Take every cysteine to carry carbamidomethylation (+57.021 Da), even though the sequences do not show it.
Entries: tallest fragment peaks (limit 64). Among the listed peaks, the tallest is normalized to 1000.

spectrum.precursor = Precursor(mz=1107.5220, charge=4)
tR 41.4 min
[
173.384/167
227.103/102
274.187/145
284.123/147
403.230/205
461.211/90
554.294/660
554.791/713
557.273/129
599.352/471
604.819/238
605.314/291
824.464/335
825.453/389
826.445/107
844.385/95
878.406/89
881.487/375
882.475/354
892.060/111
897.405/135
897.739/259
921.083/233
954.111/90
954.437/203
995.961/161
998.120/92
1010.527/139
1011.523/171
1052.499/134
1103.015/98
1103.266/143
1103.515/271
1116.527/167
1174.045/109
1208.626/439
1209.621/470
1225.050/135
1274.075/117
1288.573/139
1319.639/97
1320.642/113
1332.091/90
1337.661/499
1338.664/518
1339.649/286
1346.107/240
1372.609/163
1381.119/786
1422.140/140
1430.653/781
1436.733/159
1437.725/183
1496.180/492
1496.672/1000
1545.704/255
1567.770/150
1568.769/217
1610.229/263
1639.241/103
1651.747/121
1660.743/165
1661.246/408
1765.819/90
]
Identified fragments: 274.19 = y2; 403.23 = y3; 599.35 = y5; 824.46 = y7; 881.49 = y8; 1010.53 = y9; 554.29 = y10 2+; 1208.63 = y11; 604.82 = y11 2+; 1337.66 = y12; 1436.73 = y13; 1567.77 = y14; 557.27 = b5; 844.39 = b8; 995.96 = b17 2+; 1052.50 = b18 2+; 1116.53 = b19 2+; 1174.05 = b20 2+; 1288.57 = b22 2+; 878.41 = b23 3+; 897.41 = b24 3+; 1381.12 = b25 2+; 921.08 = b25 3+; 1430.65 = b26 2+; 954.11 = b26 3+; 1496.18 = b27 2+; 1545.70 = b28 2+; 1610.23 = b29 2+; 1660.74 = b30 2+; 1320.64 = y12-NH3; 1372.61 = b25-NH3 2+; 1422.14 = b26-NH3 2+; 1651.75 = b30-H2O 2+; 1103.02 = precursor-H2O 4+; 1103.27 = precursor-NH3 4+; 227.10 = int(PE); 284.12 = int(PEG); 554.79 = y10 2+ 13C; 897.74 = b24 3+ 13C; 1011.52 = y9 13C; 1103.52 = precursor-NH3 4+ 13C; 1209.62 = y11 13C; 1338.66 = y12 13C; 1437.73 = y13 13C; 1496.67 = b27 2+ 13C; 1568.77 = y14 13C; 1661.25 = b30 2+ 13C
Best candidate: VDVGWSEAPEAHHWELFLQDNDGGAVMVETPEGPQPVEVR
Estimated confidence: high
PTMs: none
Chemical formula: C196H288N52O64S
Precursor error: -0.3 ppm
Intensity explained: 82%
Order not shown by the fragments: V1-W5, S6-A8, P9-F17, N21-D22, P34-Q35, P36-V37, V39-R40

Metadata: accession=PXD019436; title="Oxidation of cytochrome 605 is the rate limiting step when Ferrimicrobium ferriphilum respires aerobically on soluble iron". Taxonomy: Ferrimicrobium acidiphilum DSM 19497. The protease here was trypsin. Spectra were recorded on Orbitrap Fusion using HCD fragmentation.